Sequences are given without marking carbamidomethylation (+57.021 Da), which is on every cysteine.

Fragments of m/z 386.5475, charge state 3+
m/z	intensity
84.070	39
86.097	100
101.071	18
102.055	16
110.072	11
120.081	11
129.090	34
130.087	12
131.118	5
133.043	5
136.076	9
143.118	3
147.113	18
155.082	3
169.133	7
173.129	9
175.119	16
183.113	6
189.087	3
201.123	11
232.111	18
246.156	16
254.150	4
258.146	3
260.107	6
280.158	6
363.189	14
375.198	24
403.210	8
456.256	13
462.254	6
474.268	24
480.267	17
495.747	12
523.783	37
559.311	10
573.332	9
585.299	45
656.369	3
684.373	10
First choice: RLDAEVVEAR (0.99)
Modifications: none; Elemental formula: C48H84N16O17; Bonds covered: 6 of 9; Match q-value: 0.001; From protein: Vitellogenin-A2 (P18709); Taxon: Xenopus laevis; Measured neutral mass: 1156.621 Da
Peak labels: 86.097 (imm L/I), 102.055 (imm E), 175.119 (y1), 246.156 (y2), 375.198 (y3), 456.256 (b4), 474.268 (y4), 573.332 (y5), 585.299 (b5), 656.369 (a6), 684.373 (b6)

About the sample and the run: Sample origin: Xenopus laevis. The proteins had been digested by trypsin. Instrument = Q Exactive.